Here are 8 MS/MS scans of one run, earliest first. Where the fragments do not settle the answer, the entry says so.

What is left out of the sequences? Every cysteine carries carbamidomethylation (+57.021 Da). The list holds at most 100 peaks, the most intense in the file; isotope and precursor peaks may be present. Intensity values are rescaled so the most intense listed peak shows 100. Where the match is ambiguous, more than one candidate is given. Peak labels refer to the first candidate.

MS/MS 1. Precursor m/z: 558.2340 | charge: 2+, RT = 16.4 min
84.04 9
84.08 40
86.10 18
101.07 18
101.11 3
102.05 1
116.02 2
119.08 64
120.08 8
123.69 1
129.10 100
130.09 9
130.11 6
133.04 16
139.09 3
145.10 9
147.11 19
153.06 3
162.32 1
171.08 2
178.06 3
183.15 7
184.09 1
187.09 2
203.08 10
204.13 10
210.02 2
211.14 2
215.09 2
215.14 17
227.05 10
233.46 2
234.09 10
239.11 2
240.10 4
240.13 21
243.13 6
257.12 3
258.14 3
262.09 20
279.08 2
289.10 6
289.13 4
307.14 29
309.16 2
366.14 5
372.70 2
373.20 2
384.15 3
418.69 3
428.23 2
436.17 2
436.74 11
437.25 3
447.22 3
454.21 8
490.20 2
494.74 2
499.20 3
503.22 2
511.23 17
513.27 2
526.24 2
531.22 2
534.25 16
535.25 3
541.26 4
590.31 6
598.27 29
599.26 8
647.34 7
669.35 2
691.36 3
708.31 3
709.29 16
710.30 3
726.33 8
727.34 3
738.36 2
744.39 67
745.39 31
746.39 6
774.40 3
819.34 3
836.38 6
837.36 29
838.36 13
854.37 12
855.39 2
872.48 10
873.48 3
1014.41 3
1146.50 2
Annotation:
147.11 y1
307.14 y2
454.21 y3
511.23 y4
598.27 y5
726.33 y6
1014.41 y8
262.09 b2
129.10 y1-18
130.09 y1-17
289.13 y2-18
708.31 y6-18
709.29 y6-17
836.38 y7-18
837.36 y7-17
418.69 y7-18^2
499.20 y8-17^2
234.09 a2
84.04 immonium Q-17
84.08 immonium K-17
101.07 immonium Q
101.11 immonium K
120.08 immonium F
133.04 immonium C(cam)
130.11 y1-18 isotope
710.30 y6-17 isotope
838.36 y7-17 isotope
Shortlist:
1. TCQQSGFCK	confident, 99%
Probable co-eluting peptide: LEKPISNEGK, charge 2, m/z 557.81; its peaks: y2 204.13, b2 243.13, y4 447.22, y5 534.25, y6 647.34, y7 744.39, y8 872.48

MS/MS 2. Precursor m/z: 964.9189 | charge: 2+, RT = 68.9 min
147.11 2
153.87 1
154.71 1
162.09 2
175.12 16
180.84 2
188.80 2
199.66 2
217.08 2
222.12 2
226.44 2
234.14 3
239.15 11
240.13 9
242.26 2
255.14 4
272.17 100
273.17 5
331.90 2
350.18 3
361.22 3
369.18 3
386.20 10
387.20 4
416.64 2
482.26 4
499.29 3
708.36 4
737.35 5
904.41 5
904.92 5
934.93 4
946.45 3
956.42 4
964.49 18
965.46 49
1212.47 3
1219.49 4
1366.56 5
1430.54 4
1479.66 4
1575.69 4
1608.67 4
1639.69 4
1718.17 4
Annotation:
175.12 y1
272.17 y2
387.20 y3
1430.54 y12
386.20 b3
499.29 b4
255.14 y2-17
1219.49 y11-64
1366.56 y12-64
239.15 b2-18
240.13 b2-17
369.18 b3-17
482.26 b4-17
956.42 precursor-17^2
217.08 int SE
273.17 y2 isotope
Shortlist:
1. QKEIFAM[Oxidation]DDMSETDPR	leaning, 65%
2. QKEIFAMDDM[Oxidation]SETDPR	doubtful, 25%
Too few site-determining ions to place the modification firmly.

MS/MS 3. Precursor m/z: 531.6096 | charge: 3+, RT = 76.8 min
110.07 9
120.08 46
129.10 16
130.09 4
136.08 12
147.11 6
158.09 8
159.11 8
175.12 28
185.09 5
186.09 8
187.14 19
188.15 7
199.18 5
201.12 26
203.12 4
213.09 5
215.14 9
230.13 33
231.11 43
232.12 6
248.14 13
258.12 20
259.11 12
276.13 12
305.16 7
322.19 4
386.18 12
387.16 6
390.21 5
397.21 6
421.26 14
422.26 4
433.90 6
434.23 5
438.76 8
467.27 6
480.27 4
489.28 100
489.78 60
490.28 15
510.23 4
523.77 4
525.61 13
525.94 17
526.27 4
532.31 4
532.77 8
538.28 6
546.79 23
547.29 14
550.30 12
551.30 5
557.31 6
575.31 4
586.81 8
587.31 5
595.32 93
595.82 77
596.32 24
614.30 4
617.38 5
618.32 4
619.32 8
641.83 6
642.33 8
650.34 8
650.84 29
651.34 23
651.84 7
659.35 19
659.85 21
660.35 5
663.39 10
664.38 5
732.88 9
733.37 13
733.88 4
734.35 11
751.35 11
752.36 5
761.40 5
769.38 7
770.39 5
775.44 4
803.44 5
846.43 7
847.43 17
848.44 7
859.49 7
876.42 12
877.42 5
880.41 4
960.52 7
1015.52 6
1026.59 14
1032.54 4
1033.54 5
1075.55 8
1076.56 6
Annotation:
175.12 y1
322.19 y2
421.26 y3
550.30 y4
663.39 y5
438.76 y7^2
489.28 y8^2
546.79 y9^2
595.32 y10^2
397.21 y10^3
659.35 y11^2
732.88 y12^2
276.13 b2
158.09 y1-17
305.16 y2-17
960.52 y8-17
480.27 y8-18^2
1075.55 y9-17
538.28 y9-17^2
586.81 y10-17^2
650.34 y11-18^2
650.84 y11-17^2
258.12 b2-18
259.11 b2-17
386.18 b3-18
387.16 b3-17
248.14 a2
525.61 precursor-18^3
525.94 precursor-17^3
185.09 int PD-28
213.09 int PD
120.08 immonium F
422.26 y3 isotope
489.78 y8^2 isotope
490.28 y8^2 2nd isotope
526.27 precursor-17^3 isotope
547.29 y9^2 isotope
587.31 y10-17^2 isotope
595.82 y10^2 isotope
596.32 y10^2 2nd isotope
651.34 y11-17^2 isotope
651.84 y11-17^2 2nd isotope
659.85 y11^2 isotope
660.35 y11^2 2nd isotope
1076.56 y9-17 isotope
Shortlist:
1. QFQPDTGRIEVFR	confident, 99%

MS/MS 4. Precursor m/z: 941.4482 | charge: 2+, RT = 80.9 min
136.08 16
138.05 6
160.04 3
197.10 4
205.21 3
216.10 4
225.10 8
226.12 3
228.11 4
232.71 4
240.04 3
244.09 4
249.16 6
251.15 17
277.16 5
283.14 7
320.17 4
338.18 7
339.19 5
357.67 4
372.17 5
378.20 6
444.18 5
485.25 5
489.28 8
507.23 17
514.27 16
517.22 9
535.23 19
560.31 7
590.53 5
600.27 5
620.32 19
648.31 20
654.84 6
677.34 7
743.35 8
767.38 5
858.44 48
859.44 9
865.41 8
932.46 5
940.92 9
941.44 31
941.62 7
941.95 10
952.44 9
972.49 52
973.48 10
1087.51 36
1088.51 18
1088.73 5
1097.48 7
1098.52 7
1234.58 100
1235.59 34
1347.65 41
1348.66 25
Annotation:
489.28 y4
560.31 y5
858.44 y8
972.49 y9
1087.51 y10
1234.58 y11
1347.65 y12
535.23 b4
648.31 b5
517.22 b4-18
283.14 a2
507.23 a4
620.32 a5
941.44 precursor^2
197.10 int SH-28
225.10 int SH
251.15 int HL
320.17 int SHL-18
338.18 int SHL
372.17 int FSH
136.08 immonium Y
859.44 y8 isotope
941.95 precursor^2 isotope
1088.51 y10 isotope
1235.59 y11 isotope
1348.66 y12 isotope
Shortlist:
1. YFSHLFDNPSNASVQR	fairly confident, 90%

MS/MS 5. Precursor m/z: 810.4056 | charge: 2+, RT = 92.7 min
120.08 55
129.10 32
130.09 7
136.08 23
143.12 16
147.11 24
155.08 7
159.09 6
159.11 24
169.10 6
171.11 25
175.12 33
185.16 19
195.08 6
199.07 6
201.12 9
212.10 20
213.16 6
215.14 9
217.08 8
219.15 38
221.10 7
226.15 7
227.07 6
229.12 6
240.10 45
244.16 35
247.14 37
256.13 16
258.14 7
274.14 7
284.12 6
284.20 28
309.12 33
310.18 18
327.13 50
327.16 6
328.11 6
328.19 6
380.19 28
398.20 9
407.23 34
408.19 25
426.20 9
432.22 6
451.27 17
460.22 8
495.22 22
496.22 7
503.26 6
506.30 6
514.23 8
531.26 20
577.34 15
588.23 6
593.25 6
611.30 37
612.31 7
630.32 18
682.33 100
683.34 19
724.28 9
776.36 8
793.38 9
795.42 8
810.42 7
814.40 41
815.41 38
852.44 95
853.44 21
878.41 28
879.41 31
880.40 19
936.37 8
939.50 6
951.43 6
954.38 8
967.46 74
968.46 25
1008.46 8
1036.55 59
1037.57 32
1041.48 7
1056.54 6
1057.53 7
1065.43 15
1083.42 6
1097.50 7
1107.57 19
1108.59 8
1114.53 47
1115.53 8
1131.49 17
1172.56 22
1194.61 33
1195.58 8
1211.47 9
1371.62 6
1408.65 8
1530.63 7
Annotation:
147.11 y1
244.16 y2
407.23 y3
506.30 y4
577.34 y5
939.50 y8
1036.55 y9
1107.57 y10
1194.61 y11
240.10 b2
327.13 b3
426.20 b4
1114.53 b11
129.10 y1-18
130.09 y1-17
226.15 y2-18
309.12 b3-18
408.19 b4-18
495.22 b5-18
878.41 b9-18
1097.50 b11-17
1195.58 b12-18
212.10 a2
398.20 a4
256.13 int SAP
258.14 int VSA
274.14 int SVS
432.22 int NFAV
460.22 int PTNF
531.26 int PTNFA
630.32 int PTNFAV
120.08 immonium F
136.08 immonium Y
496.22 b5-18 isotope
879.41 b9-18 isotope
1115.53 b11 isotope
Shortlist:
1. [Gln->pyro-Glu]-QQSVSAPTNFAVYPK	confident, 99%

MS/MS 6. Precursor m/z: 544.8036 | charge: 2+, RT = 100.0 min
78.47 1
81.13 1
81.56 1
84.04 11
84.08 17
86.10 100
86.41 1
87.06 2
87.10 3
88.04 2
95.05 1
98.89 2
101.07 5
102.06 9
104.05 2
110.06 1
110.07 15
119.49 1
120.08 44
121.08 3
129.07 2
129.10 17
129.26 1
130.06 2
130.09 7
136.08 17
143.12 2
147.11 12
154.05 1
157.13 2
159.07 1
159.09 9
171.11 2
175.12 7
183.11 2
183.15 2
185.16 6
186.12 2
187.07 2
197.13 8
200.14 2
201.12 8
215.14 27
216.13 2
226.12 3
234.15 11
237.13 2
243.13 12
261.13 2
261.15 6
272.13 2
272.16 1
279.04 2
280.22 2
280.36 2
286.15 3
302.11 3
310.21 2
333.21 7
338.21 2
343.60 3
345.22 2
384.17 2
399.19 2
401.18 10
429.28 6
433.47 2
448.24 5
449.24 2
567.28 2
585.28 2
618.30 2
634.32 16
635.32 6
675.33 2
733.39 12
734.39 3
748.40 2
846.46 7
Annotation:
147.11 y1
234.15 y2
333.21 y3
448.24 y4
634.32 y5
733.39 y6
846.46 y7
243.13 b2
129.10 y1-18
130.09 y1-17
216.13 y2-18
338.21 b3-18
102.06 a1
215.14 a2
286.15 int VW
302.11 int WD
401.18 int VWD
84.04 immonium E-18
84.08 immonium K-17
86.10 immonium L/I
88.04 immonium D
159.09 immonium W
87.10 immonium L/I isotope
449.24 y4 isotope
635.32 y5 isotope
734.39 y6 isotope
Shortlist:
1. ELIVWDVSK	confident, 99%

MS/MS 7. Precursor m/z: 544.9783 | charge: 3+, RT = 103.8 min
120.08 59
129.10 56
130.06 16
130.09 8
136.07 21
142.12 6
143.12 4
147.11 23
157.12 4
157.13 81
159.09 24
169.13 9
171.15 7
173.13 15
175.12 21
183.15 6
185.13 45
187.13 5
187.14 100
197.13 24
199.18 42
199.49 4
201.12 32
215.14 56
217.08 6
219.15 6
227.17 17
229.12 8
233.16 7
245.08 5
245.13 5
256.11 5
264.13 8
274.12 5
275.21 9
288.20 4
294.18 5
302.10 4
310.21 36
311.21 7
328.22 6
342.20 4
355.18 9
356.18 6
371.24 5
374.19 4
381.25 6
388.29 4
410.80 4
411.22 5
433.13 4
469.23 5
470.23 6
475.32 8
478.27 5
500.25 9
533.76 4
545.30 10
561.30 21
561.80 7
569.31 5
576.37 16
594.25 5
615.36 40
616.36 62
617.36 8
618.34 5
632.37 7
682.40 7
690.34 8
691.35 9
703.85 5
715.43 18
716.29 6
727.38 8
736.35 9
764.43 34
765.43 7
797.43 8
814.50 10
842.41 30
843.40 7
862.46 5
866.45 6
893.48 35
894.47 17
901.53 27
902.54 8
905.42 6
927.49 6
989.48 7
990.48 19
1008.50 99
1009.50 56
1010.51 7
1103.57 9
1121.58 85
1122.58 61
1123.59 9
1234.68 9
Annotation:
147.11 y1
275.21 y2
388.29 y3
475.32 y4
576.37 y5
764.43 y7
893.48 y8
1008.50 y9
1121.58 y10
561.30 y10^2
1234.68 y11
185.13 b2
129.10 y1-18
130.09 y1-17
990.48 y9-18
1103.57 y10-18
381.25 b4-18
157.13 a2
302.10 int DEG
310.21 int LIT-18
328.22 int LIT
342.20 int IID
433.13 int DEGM
561.80 y10^2 isotope
765.43 y7 isotope
1009.50 y9 isotope
1010.51 y9 2nd isotope
1122.58 y10 isotope
1123.59 y10 2nd isotope
Shortlist:
1. ALITIIDEGMTSIKK	confident, 99%

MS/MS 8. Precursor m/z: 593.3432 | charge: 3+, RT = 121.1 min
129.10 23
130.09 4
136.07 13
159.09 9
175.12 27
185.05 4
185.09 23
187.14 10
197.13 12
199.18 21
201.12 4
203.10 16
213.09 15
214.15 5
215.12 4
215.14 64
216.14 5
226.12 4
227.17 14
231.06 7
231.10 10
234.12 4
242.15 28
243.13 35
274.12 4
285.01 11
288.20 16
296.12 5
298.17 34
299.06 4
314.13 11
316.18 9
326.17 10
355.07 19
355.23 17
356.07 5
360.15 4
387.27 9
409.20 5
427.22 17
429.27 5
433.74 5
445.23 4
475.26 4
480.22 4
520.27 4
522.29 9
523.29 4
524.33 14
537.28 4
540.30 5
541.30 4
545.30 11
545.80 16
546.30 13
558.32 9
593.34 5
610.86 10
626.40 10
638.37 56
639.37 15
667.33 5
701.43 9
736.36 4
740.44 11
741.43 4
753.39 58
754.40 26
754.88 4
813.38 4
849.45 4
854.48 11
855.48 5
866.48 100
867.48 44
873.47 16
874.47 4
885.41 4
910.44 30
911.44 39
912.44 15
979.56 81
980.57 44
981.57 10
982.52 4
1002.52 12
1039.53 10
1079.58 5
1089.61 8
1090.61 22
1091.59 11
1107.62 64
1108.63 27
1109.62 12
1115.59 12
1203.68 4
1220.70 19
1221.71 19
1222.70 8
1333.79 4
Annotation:
175.12 y1
288.20 y2
387.27 y3
524.33 y4
638.37 y5
753.39 y6
866.48 y7
433.74 y7^2
979.56 y8
1107.62 y9
1220.70 y10
610.86 y10^2
1333.79 y11
243.13 b2
558.32 b5
736.36 y6-17
849.45 y7-17
1089.61 y9-18
545.30 y9-18^2
545.80 y9-17^2
1203.68 y10-17
326.17 b3-18
427.22 b4-18
540.30 b5-18
215.14 a2
316.18 a3
593.34 precursor^3
185.09 int TT-18
199.18 int LL-28
203.10 int TT
213.09 int ET-18
214.15 int LQ-28
227.17 int LL
231.10 int ET
242.15 int LQ
355.23 int LLQ
429.27 int TTLL
480.22 int IDNH
216.14 a2 isotope
541.30 b5-18 isotope
546.30 y9-17^2 isotope
754.40 y6 isotope
867.48 y7 isotope
980.57 y8 isotope
981.57 y8 2nd isotope
1108.63 y9 isotope
1109.62 y9 2nd isotope
1221.71 y10 isotope
Shortlist:
1. IETTLLQIIDNHVIR	confident, 99%

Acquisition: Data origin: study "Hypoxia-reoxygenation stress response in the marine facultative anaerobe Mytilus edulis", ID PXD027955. The sample under study is from Mytilus edulis. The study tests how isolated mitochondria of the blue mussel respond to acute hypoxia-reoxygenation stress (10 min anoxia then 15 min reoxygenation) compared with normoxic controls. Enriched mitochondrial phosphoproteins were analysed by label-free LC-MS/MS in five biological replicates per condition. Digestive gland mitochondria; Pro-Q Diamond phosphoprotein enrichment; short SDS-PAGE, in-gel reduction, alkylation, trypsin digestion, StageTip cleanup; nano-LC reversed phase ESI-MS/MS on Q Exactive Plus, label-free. Conditions of this sample: material: digestive gland mitochondria; extract: phosphoprotein enrichment; treatment: hypoxia-reoxygenation (10 min anoxia, 15 min reoxygenation). The sample was digested using trypsin.